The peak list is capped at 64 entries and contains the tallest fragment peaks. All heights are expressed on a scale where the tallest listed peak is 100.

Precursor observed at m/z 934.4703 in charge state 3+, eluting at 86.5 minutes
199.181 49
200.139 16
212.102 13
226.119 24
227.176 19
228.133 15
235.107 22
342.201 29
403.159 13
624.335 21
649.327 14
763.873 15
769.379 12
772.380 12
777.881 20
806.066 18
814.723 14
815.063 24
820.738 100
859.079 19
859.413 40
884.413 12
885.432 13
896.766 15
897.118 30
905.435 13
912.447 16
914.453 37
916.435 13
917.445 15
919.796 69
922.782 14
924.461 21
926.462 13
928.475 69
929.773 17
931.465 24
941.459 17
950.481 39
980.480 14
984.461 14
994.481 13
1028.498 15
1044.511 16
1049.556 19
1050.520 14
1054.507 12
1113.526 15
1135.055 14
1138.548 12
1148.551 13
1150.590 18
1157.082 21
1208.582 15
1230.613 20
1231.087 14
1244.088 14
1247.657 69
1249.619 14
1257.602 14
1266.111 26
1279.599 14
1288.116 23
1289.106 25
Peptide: unidentified
Precursor neutral mass: 2800.389 Da

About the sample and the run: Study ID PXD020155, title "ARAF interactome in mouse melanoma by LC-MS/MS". The sample originates from Mus musculus. Sample conditions: strain: NRAS-mutated mouse melanoma cells; material: cultured melanoma cells; medium: HAM F-12 with 10% fetal bovine serum; extract: anti-ARAF immunoprecipitation, on-bead tryptic digest. Proteolytic enzyme: trypsin. Instrument: Q Exactive HF-X; fragmentation: HCD.